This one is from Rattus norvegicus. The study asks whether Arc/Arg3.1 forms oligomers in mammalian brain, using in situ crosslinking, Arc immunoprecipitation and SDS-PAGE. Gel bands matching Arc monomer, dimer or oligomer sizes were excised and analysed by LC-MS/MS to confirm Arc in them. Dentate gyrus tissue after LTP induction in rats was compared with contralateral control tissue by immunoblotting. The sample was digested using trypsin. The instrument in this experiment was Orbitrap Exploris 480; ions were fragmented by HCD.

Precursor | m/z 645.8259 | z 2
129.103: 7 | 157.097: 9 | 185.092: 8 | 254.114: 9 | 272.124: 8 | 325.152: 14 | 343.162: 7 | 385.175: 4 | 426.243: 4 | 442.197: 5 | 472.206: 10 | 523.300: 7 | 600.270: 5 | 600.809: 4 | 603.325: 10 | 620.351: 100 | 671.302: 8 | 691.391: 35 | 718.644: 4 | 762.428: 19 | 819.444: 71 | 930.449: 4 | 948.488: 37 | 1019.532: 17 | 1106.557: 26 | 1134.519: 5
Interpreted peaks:
* 426.243 = y4
* 523.300 = y5
* 620.351 = y6
* 691.391 = y7
* 762.428 = y8
* 819.444 = y9
* 948.488 = y10
* 1019.532 = y11
* 1106.557 = y12
* 185.092 = b2
* 272.124 = b3
* 343.162 = b4
* 472.206 = b5
* 600.270 = b7
* 671.302 = b8
* 603.325 = y6-NH3
* 254.114 = b3-H2O
* 325.152 = b4-H2O
* 157.097 = a2
* 385.175 = internal-PSAE
* 442.197 = internal-PSAEG
Best hit: SPSAEGAAPPPGPR
Confidence: near certain
Formula: C55H87N17O19; Precursor error: +0.6 ppm; Bonds covered: 9 of 13; Species: Rattus norvegicus; Precursor neutral mass: 1289.637 Da